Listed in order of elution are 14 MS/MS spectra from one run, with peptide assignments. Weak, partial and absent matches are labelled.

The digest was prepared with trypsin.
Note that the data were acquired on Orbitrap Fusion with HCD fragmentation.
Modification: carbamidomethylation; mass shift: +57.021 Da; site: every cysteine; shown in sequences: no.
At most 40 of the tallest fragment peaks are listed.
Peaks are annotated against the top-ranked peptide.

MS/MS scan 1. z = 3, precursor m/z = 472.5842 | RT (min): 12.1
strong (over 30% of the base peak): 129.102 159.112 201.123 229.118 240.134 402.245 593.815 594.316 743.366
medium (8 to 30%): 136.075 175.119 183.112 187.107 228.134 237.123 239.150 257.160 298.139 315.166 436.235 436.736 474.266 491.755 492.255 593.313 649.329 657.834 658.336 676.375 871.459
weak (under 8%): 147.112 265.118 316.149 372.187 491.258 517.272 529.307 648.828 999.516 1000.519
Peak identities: y1 +R 175.119, y4 +AGV 402.245, y5 +D 517.272, y7 +PE 743.366, y7²⁺ 372.187, y8 +K 871.459, y8²⁺ 436.235, y9 +Q 999.516, y11²⁺ +SV 593.313, y12²⁺ +E 657.834, b2 +VE 229.118, b3 +S 316.149, y2-NH3 257.160, y9-H2O²⁺ 491.258, y9-NH3²⁺ 491.755, y12-H2O²⁺ 648.828, b3-H2O 298.139, a2 201.123, int. SV-CO 159.112, int. SV 187.107, int. VQ 228.134, int. SVQ 315.166, y8²⁺+i 436.736, y9-NH3²⁺+i 492.255, y11²⁺+i 593.815, y11²⁺+2i 594.316, y12-H2O²⁺+i 649.329, y12²⁺+i 658.336, y9+i 1000.519
Peptide call: VESVQKPEDAGVR with an M+2 precursor
ID confidence: 99%
Competing matches: none found

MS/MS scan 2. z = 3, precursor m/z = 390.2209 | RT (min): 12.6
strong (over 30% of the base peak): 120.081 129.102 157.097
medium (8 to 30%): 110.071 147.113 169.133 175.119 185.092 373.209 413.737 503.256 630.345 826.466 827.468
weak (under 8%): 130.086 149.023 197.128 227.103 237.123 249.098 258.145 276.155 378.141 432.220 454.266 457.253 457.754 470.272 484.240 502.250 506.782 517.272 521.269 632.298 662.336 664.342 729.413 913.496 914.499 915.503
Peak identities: y1 +K 147.113, y2 +E 276.155, y3 +P 373.209, y4 +E 502.250, y5 +K 630.345, y6 +V 729.413, y7 +P 826.466, y7²⁺ 413.737, y8 +S 913.496, y8²⁺ 457.253, b2 +GV 157.097, y1-NH3 130.086, y2-H2O 258.145, y4-H2O 484.240, a2 129.102, int. VP-CO 169.133, int. PS 185.092, int. VP 197.128, int. EP 227.103, int. PVKE 454.266, y8²⁺+i 457.754, y4+i 503.256, y7+i 827.468, y8+i 914.499, y8+2i 915.503
Peptide call: GVPSPVKEPEK with an M+2 precursor
ID confidence: 99%
Competing matches: none found

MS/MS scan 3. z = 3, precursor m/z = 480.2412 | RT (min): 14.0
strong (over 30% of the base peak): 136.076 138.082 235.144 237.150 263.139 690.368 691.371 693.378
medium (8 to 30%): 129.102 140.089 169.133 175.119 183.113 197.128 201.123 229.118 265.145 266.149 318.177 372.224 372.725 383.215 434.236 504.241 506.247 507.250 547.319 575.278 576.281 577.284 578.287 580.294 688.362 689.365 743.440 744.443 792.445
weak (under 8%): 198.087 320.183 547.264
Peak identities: no assignments
Peptide call: none found

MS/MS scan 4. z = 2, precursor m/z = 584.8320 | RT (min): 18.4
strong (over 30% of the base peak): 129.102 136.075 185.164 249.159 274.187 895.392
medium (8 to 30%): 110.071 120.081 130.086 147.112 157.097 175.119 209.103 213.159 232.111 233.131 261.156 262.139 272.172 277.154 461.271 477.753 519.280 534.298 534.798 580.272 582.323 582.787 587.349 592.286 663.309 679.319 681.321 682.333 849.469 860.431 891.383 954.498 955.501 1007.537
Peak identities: y1 +K 147.112, y2 +N 261.156, y4 +TV 461.271, y9 954.498, y9²⁺ 477.753, y10²⁺ +L 534.298, b2 +VL 213.159, y1-H2O 129.102, y1-NH3 130.086, a2 185.164, H immonium 110.071, y10²⁺+i 534.798, y9+i 955.501
Peptide call: VLGDAHITVNK with an M+2 precursor
ID confidence: 99%
Competing matches: none found

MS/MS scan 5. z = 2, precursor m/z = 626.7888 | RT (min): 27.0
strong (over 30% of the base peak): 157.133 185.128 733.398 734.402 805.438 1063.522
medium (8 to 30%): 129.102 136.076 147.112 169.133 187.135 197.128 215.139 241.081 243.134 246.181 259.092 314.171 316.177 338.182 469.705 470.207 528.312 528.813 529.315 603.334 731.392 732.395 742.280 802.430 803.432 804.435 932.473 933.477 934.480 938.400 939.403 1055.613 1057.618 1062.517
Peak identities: y2 +YR 338.182, y5 +ECD 742.280, y7 +PV 938.400, y7²⁺ 469.705, b2 +EL 243.134, b3 +A 314.171, a2 215.139, Y immonium 136.076, y7²⁺+i 470.207, y7+i 939.403
Peptide call: ELAPVECDYR with an M+1 precursor
ID confidence: 50%
Competing matches: something else 50%

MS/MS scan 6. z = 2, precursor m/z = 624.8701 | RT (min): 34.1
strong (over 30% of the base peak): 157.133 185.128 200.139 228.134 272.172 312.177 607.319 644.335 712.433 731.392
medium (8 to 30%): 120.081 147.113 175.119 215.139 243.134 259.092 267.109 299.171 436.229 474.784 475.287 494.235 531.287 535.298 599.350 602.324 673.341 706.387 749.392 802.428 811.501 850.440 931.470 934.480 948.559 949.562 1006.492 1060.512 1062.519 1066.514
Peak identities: y1 +R 175.119, y2 +P 272.172, y5 +VVE 599.350, y6 +L 712.433, y7 +V 811.501, y8 +H 948.559, y8²⁺ 474.784, b2 +NL 228.134, b3 +A 299.171, b4 +H 436.229, b5 +V 535.298, a2 200.139, y8²⁺+i 475.287, y8+i 949.562
Peptide call: NLAHVLVVEPR with an M+2 precursor
ID confidence: 99%
Competing matches: none found

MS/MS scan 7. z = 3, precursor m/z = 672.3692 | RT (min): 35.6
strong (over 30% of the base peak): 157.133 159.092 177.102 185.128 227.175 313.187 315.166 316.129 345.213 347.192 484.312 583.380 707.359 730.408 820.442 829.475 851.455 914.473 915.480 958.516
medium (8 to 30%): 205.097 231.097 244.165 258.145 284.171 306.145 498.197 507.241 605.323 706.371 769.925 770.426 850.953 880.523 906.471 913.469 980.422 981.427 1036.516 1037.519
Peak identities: y2 +HK 284.171, y8 880.523, b2 +AI 185.128, b3 +Q 313.187, a2 157.133
Peptide call: AIQYAIDNDKPSVTIVHK with an M+3 precursor
ID confidence: 60%
Competing matches: something else 40%

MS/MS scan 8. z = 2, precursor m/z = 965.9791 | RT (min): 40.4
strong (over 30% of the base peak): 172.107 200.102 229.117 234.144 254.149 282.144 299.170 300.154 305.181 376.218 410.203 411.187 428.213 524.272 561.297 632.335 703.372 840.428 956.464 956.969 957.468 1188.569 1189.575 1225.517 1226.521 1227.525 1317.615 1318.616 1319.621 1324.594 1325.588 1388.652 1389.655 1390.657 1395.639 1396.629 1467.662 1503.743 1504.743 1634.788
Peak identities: y2 +SK 234.144, y3 +A 305.181, y4 +A 376.218, y6 +AN 561.297, y7 +A 632.335, y8 +A 703.372, y9 +H 840.428, y12 +SNF 1188.569, y13 +E 1317.615, y14 +A 1388.652, b2 +QA 200.102, b3 +V 299.170, b4 +E 428.213, b3-NH3 282.144, b4-H2O 410.203, b4-NH3 411.187, b5-NH3 524.272, a2 172.107, p-NH3²⁺ 956.464, int. VE 229.117, int. AVE 300.154, p-NH3²⁺+i 956.969, p-NH3²⁺+2i 957.468, y12+i 1189.575, y13+i 1318.616, y13+2i 1319.621, y14+i 1389.655, y14+2i 1390.657
Peptide call: QAVELAESNFHAAANAASK with an M+2 precursor
ID confidence: 99%
Competing matches: none found

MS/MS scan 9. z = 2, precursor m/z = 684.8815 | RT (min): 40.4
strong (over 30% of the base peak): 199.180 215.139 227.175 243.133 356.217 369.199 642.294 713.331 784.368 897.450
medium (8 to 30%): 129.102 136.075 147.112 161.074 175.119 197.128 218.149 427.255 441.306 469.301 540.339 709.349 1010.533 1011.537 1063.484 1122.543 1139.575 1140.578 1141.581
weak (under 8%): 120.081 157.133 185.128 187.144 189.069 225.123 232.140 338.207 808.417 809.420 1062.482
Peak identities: y1 +R 175.119, y2 +G 232.140, y3 +H 369.199, y6 +GTD 642.294, y7 +A 713.331, y8 +A 784.368, y9 +L 897.450, y10 +I 1010.533, y11 +E 1139.575, b2 +IL 227.175, b3 +E 356.217, b4 +I 469.301, y11-NH3 1122.543, b3-H2O 338.207, a2 199.180, a4 441.306, int. LA-CO 157.133, int. LA 185.128, int. LE-CO 215.139, int. LE-H2O 225.123, int. LE 243.133, int. EILA 427.255, y10+i 1011.537, y11+i 1140.578, y11+2i 1141.581
Peptide call: ILEILAAGTDHGR with an M+3 precursor
ID confidence: 99%
Competing matches: none found

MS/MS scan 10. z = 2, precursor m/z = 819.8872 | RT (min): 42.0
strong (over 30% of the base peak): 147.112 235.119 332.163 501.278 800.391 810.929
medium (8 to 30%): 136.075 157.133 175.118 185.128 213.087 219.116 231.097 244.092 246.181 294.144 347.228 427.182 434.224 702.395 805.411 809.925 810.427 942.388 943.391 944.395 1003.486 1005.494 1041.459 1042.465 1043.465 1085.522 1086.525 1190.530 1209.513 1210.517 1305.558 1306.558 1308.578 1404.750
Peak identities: y1 +R 175.118, y4 +PTQ 501.278, y7 +PSD 800.391, y10 +GLD 1085.522, Y immonium 136.075, y10+i 1086.525
Peptide call: MTYGVGLDPSDPTQR with an M+2 precursor
ID confidence: 75%
Competing matches: something else 25%

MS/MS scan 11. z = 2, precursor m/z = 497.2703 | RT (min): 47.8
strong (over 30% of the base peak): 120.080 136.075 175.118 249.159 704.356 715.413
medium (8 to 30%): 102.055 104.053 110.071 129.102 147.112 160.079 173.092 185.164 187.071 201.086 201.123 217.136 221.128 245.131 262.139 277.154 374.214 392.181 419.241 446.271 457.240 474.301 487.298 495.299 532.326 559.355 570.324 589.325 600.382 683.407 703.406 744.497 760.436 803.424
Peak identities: y1 +R 175.118, y3 +MI 419.241, y4 +I 532.326, y6 +DI 760.436, M immonium 104.053
Peptide call: MTDIIMIR with an M+1 precursor
ID confidence: 70%
Competing matches: something else 30%

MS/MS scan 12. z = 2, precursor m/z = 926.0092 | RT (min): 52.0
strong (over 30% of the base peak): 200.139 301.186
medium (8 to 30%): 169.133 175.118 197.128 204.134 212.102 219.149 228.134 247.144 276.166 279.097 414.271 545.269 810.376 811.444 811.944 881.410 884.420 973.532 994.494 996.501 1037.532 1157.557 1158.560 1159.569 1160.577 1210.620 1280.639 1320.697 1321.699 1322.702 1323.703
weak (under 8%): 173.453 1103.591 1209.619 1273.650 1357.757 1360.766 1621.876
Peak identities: y2 +GK 204.134, y3 +P 301.186, y4 +L 414.271, b2 +NI 228.134, a2 200.139
Peptide call: NIPVGTTIHCVEILPGK with an M+3 precursor
ID confidence: 55%
Competing matches: something else 45%

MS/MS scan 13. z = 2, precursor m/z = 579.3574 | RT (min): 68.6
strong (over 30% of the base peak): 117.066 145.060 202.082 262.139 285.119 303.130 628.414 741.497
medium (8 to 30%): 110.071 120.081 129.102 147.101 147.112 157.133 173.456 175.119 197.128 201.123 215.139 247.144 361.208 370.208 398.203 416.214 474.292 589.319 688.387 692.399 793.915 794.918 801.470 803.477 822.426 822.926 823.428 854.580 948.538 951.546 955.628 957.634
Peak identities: y1 +R 175.119, y6 628.414, y7 +I 741.497, y8 +L 854.580, y9 +T 955.628, b2 +SN 202.082, b3 +T 303.130, b4 +L 416.214, b3-H2O 285.119, b4-H2O 398.203, int. TL-H2O 197.128, int. TL 215.139
Peptide call: SNTLIGALLVR with an M+1 precursor
ID confidence: 99%
Competing matches: none found

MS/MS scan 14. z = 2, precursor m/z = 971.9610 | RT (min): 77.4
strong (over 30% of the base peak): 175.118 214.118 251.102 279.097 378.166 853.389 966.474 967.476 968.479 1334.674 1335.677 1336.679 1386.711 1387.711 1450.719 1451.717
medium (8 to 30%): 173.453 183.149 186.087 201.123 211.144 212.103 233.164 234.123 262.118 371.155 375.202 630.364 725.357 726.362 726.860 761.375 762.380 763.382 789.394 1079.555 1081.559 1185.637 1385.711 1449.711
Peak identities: y1 +R 175.118, y7 853.389, y8 +L 966.474, y9 +I 1079.555, y13 1449.711, y13²⁺ 725.357, b2 +DY 279.097, b3 +V 378.166, y7-CH4SO 789.394, y13-CH4SO 1385.711, a2 251.102, int. PGSE 371.155, y8+i 967.476, y8+2i 968.479, y13-CH4SO+i 1386.711, y13-CH4SO+2i 1387.711, y13+i 1450.719, y13+2i 1451.717
Peptide call: DYVNPGSEILSAEM(+15.99)MLR with an M+2 precursor
ID confidence: 60%
Competing matches: DYVNPGSEILSAEMM(+15.99)LR with an M+2 precursor 30%
The site of the modification is ambiguous.